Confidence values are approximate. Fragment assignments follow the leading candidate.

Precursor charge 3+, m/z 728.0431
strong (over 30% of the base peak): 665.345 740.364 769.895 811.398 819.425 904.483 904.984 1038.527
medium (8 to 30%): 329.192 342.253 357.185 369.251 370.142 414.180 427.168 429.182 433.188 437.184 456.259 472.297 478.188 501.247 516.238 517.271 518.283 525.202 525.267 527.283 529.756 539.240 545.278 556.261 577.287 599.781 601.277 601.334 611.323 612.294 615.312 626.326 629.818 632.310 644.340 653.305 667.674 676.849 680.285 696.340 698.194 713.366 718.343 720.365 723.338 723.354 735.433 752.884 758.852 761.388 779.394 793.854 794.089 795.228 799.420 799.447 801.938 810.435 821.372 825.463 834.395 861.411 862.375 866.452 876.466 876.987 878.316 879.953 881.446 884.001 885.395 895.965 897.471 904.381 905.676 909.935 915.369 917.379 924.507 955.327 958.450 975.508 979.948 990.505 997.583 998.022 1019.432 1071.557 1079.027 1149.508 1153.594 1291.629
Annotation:
ion	m/z
y_5	611.323
y_6	740.364
y_7	811.398
y_8	924.507
y_9	1038.527
y_12^2	676.849
y_13^2	720.365
y_14^2	769.895
y_15^2	819.425
y_17^2	904.483
b_5	545.278
b_6	644.340
y_6-NH3	723.338
y_14-NH3^2	761.388
y_15-H2O^2	810.435
y_17-NH3^2	895.965
b_4-H2O	414.180
b_6-H2O	626.326
a_5	517.271
internal GLVV	369.251
internal WGLV	456.259
y_17^2 13C	904.984
Shortlist:
1. TSWGLVVSSINNIAENVNHK - 0.99
Formula: C95H152N28O31 | Calculated monoisotopic mass: 2181.1178 Da | Error: -4.7 ppm | Protein: Cobalamin binding intrinsic factor (CBLIF, P27352) | Observed mass: 2181.107 Da | Termini: one end was not made by the enzyme | Stretches of unproven order: T1-W3, G4-L5, S9-N11, N16-K20

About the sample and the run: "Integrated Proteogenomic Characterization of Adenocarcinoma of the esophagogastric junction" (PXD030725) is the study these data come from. Sample organism: Homo sapiens. Conditions of this sample: material: esophagogastric junction tissue. Digest: trypsin. Data acquired on autoflex.